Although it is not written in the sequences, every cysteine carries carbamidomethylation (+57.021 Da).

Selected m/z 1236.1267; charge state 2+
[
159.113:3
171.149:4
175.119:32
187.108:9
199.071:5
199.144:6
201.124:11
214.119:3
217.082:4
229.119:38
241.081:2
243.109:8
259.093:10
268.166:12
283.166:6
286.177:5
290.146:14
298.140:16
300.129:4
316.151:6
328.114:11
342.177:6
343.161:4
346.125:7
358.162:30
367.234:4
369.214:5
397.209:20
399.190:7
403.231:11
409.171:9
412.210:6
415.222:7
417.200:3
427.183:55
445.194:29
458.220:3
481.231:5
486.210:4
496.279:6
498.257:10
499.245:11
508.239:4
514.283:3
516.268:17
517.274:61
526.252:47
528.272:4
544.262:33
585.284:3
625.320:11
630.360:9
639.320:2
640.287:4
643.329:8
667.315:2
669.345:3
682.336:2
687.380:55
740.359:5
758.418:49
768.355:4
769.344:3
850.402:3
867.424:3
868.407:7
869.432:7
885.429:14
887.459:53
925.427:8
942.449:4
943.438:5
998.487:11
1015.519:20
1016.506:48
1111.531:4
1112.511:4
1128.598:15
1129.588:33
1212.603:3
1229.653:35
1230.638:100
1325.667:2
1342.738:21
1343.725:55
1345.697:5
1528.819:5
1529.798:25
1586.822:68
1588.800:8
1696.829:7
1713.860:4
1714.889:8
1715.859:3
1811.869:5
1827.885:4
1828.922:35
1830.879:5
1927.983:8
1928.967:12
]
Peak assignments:
- y(1) +R, 175.119
- y(2) +D, 290.146
- y(3) +L, 403.231
- y(4) +N, 517.274
- y(5) +I, 630.360
- y(6) +G, 687.380
- y(7) +A, 758.418
- y(8) +E, 887.459
- y(9) +Q[Deamidated], 1016.506
- y(10) +L, 1129.588
- y(11) +T, 1230.638
- y(12) +I, 1343.725
- y(13) +W, 1529.798
- y(14) +G, 1586.822
- y(15) +Q, 1714.889
- y(16) +N, 1828.922
- y(17) +V, 1927.983
- b(2) +VE, 229.119
- b(3) +E, 358.162
- b(4) +S, 445.194
- b(5) +V, 544.262
- b(6) +V, 643.329
- b(8) +NQ, 885.429
- b(9) +G, 942.449
- y(9)-H2O, 998.487
- b(4)-H2O, 427.183
- b(5)-H2O, 526.252
- b(6)-H2O, 625.320
- b(8)-H2O, 867.424
- b(8)-NH3, 868.407
- b(9)-NH3, 925.427
- a(2), 201.124
- a(4), 417.200
- a(5), 516.268
- internal SV-CO, 159.113
- internal VV-CO, 171.149
- internal SV, 187.108
- internal ES-H2O, 199.071
- internal VV, 199.144
- internal VN, 214.119
- internal ES, 217.082
- internal EE-H2O, 241.081
- internal NQ, 243.109
- internal EE, 259.093
- internal SVV-H2O, 268.166
- internal SVV, 286.177
- internal ESV-H2O, 298.140
- internal NQG, 300.129
- internal ESV, 316.151
- internal EES-H2O, 328.114
- internal VNQ, 342.177
- internal NLD, 343.161
- internal EES, 346.125
- internal ESVV, 415.222
- internal NQGW, 486.210
Candidate: VEESVVNQGWITLQ[Deamidated]EAGINLDR
Certainty: 0.95
Modified residues: deamidation on Q14; Precursor error: +2.0 ppm; Protein: Bifunctional ligase/repressor BirA (birA, P06709); Species: Escherichia coli; Precursor neutral mass: 2470.239 Da

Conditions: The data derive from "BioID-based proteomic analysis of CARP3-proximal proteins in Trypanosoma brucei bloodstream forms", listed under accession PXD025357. The sample was taken from Trypanosoma brucei. The sample: material: cells; time: bloodstream form. Protein cleavage by trypsin. Instrument used: Q Exactive. Where isotope peaks gave a fragment's charge, it was converted to its singly charged m/z.